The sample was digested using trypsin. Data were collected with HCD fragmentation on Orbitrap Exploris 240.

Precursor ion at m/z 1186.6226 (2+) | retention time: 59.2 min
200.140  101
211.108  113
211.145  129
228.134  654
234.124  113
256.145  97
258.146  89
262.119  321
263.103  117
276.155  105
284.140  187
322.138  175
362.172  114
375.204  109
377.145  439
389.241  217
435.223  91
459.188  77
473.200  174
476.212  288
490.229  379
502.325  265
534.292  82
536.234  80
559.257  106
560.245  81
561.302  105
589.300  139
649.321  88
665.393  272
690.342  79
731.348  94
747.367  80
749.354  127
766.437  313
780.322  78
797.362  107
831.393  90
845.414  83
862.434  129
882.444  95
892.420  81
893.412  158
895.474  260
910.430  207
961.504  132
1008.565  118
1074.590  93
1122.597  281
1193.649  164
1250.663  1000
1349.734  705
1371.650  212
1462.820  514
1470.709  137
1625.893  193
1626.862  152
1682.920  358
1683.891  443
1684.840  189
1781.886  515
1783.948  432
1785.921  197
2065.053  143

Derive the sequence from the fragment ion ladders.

The precursor ion at m/z 1186.6226 carries charge 2+, so its neutral mass is 2371.231 Da.

y ladder as read from the C-terminus, with water plus a proton (19.018) as the base:
y2 276.155: +257.137 = a gap that could be E + K, or R + T
y3 389.241: +113.086 = L/I
y4 502.325: +113.084 = L/I
y5 665.393: +163.068 = Y
y6 766.437: +101.044 = T
y7 895.474: +129.037 = E
y8 1008.565: +113.091 = L/I
y10 1193.649: +185.084 = a gap that could be A + N, or G + Q
y? 1349.734: +156.085 = a gap that could be R, or G + V
y? 1462.820: +113.086 = L/I
y? 1625.893: +163.073 = Y
y? 1682.920: +57.027 = G
y? 1783.948: +101.028 = T
The whole peptide (MH+) lies 588.29 above the last y ion, matching a stretch of undetermined residues

b series, reading in from the N-terminus, initial value a proton (1.007):
b2 228.134: +227.127 = a gap that could be A + R, or L/I + N, or Q + V
b3 375.204: +147.070 = F
b4 490.229: +115.025 = D
b5 589.300: +99.071 = V
b6 690.342: +101.042 = T
b7 747.367: +57.025 = G
b8 910.430: +163.063 = Y
b10 1122.597: +212.167 = a gap that could be L/I + V
b? 1250.663: +128.066 = a gap that could be Q, or A + G

From b 1122.597, y 1349.734 and the neutral mass: 99.09 = V
From b 1122.597, y 1193.649 and the neutral mass: 57.00 = G
From b 1250.663, y 1193.649 and the neutral mass: 71.07 = A
From b 1250.663, y 1008.565 and the neutral mass: 114.02 = N

These steps get as far as [227.127]FDVTGYLVGANLETYLL[257.137], leaving the gaps open. L is written for L/I.

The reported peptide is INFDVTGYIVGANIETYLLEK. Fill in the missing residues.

227.127 Da is IN, whose residues add up to 227.127.
257.137 Da is EK, whose residues add up to 257.138.
Its calculated mass is 2371.231 Da, and the precursor gives 2371.231.

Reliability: 99%
Interpreted peaks:
  200.14 a2
  211.11 b2-NH3
  228.13 b2
  234.12 NF-CO internal
  258.15 y2-H2O
  262.12 NF internal
  263.10 FD internal
  276.16 y2
  322.14 TGY internal
  362.17 FDV internal
  375.20 b3
  377.15 NFD internal
  389.24 y3
  435.22 TGYI internal
  473.20 b4-NH3
  476.21 NFDV internal
  490.23 b4
  502.33 y4
  561.30 a5
  589.30 b5
  665.39 y5
  690.34 b6
  747.37 b7
  766.44 y6
  882.44 a8
  892.42 b8-H2O
  893.41 b8-NH3
  895.47 y7
  910.43 b8
  1008.57 y8
  1122.60 b10
  1193.65 y10
  1250.66 b12
  1349.73 y12
  1462.82 y13
  1625.89 y14
  1682.92 y15
  1783.95 y16